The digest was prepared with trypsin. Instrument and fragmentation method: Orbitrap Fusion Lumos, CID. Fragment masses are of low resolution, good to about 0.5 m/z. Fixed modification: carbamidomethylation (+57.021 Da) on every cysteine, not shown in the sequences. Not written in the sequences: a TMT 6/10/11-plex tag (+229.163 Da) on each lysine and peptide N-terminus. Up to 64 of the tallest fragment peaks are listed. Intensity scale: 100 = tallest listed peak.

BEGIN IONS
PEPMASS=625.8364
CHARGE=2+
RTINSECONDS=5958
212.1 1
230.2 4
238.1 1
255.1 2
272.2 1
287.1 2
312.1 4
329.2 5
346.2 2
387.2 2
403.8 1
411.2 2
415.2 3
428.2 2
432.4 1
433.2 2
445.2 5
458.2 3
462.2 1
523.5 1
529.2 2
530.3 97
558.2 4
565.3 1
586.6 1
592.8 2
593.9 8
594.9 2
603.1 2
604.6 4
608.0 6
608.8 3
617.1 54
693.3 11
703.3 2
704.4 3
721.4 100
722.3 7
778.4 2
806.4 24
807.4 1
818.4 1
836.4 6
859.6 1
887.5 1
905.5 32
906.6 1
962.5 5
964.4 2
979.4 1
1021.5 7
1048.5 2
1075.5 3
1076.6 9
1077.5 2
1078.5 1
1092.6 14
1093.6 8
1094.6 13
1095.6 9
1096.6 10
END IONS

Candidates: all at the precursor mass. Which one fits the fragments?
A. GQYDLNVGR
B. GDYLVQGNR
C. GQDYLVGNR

C, i.e. GQDYLVGNR.

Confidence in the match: 0.99
Peak labels:
346.2	y3
445.2	y4
558.2	y5
721.4	y6
836.4	y7
964.4	y8
287.1	b1
415.2	b2
530.3	b3
693.3	b4
806.4	b5
905.5	b6
962.5	b7
1076.6	b8
329.2	y3-NH3
704.4	y6-NH3
778.4	a5
617.1	p-H2O++
722.3	y6 isotope
807.4	b5 isotope
906.6	b6 isotope
1077.5	b8 isotope